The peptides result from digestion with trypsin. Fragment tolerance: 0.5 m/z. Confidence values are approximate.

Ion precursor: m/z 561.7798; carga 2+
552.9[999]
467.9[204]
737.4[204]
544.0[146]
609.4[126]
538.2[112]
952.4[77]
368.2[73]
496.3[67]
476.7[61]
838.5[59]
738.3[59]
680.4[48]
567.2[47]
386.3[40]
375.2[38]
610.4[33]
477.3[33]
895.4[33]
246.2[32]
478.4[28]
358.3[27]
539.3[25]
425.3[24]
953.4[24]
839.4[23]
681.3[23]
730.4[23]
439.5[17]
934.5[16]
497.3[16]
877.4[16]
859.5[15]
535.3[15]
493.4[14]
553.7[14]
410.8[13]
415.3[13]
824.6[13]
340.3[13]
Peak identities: y2 +AR (246.2), y3 +E (375.2), y4 +Y (538.2), y5 +A (609.4), y6 +A (680.4), y7 +G (737.4), y8 +T (838.5), y9 +G (895.4), y10 +G (952.4), y10²⁺ (476.7), b5 (386.3), y10-H2O (934.5), y10-H2O²⁺ (467.9), b5-H2O (368.2), b6-H2O (425.3), b7-H2O (496.3), b8-H2O (567.2), b9-H2O (730.4), parent-H2O²⁺ (552.9), b7-H2O M+1 (497.3), y4 M+1 (539.3), y5 M+1 (610.4), y6 M+1 (681.3), y7 M+1 (738.3), y8 M+1 (839.4), y10 M+1 (953.4)
Candidate: GLGGTGAAYEAR
Posterior probability: 0.99
Other contenders: none close
Theoretical neutral mass: 1121.5465 Da
Precursor error: -1.3 ppm
Matched intensity: 87%
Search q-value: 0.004
Observed mass: 1121.545 Da